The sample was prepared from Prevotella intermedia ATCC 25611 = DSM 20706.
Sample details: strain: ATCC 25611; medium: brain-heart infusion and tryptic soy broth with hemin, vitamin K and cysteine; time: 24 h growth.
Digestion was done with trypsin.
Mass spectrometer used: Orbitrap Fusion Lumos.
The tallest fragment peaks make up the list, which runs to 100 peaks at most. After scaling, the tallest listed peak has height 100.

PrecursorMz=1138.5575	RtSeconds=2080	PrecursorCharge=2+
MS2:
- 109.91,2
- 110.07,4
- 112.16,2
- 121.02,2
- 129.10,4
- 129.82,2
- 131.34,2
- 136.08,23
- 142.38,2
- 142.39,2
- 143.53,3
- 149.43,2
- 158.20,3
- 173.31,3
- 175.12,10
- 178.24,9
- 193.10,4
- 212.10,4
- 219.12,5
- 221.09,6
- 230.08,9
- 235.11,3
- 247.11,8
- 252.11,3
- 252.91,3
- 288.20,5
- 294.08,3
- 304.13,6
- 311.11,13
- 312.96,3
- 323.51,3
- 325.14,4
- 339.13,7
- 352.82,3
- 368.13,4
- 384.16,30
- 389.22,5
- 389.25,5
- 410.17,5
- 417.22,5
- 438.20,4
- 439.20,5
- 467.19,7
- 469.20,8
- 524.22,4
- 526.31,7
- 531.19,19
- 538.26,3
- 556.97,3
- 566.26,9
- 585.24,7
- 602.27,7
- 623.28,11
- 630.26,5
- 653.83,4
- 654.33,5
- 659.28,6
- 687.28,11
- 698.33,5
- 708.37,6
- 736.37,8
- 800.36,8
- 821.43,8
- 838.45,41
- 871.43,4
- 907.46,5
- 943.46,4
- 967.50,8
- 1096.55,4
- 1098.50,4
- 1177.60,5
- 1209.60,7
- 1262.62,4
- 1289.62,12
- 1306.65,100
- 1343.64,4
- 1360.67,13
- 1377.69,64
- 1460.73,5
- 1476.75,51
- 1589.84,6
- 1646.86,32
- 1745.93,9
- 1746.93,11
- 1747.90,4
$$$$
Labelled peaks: 175.12 [y1]; 288.20 [y2]; 389.25 [y3]; 526.31 [y4]; 838.45 [y7]; 967.50 [y8]; 1209.60 [y10]; 1306.65 [y11]; 653.83 [y11(2+)]; 1377.69 [y12]; 1476.75 [y13]; 1589.84 [y14]; 1646.86 [y15]; 1745.93 [y16]; 221.09 [b2]; 384.16 [b3]; 531.19 [b4]; 630.26 [b5]; 687.28 [b6]; 800.36 [b7]; 821.43 [y7-NH3]; 1289.62 [y11-NH3]; 1360.67 [y12-NH3]; 467.19 [b4-CH4SO]; 566.26 [b5-CH4SO]; 623.28 [b6-CH4SO]; 736.37 [b7-CH4SO]; 193.10 [a2]; 602.27 [a5]; 659.28 [a6]; 212.10 [int. PN]; 219.12 [int. M[Oxidation]V-CO]; 247.11 [int. M[Oxidation]V]; 252.11 [int. NH]; 304.13 [int. M[Oxidation]VG]; 311.11 [int. YM[Oxidation]]; 410.17 [int. YM[Oxidation]V]; 417.22 [int. M[Oxidation]VGI]; 469.20 [int. PNQE]; 110.07 [immonium H]; 136.08 [immonium Y]; 654.33 [y11(2+) 13C]; 1746.93 [y16 13C]
Candidate peptides:
#1 GYYM[Oxidation]VGIVAPNQEPTNHTLR (confidence 99%)
Modified residues: oxidation on M4
Elemental formula: C100H154N28O31S
Theoretical neutral mass: 2275.1056 Da
Error: -2.2 ppm
Order not fixed by the main ion series: G1-Y2, N11-Q12, P14-N16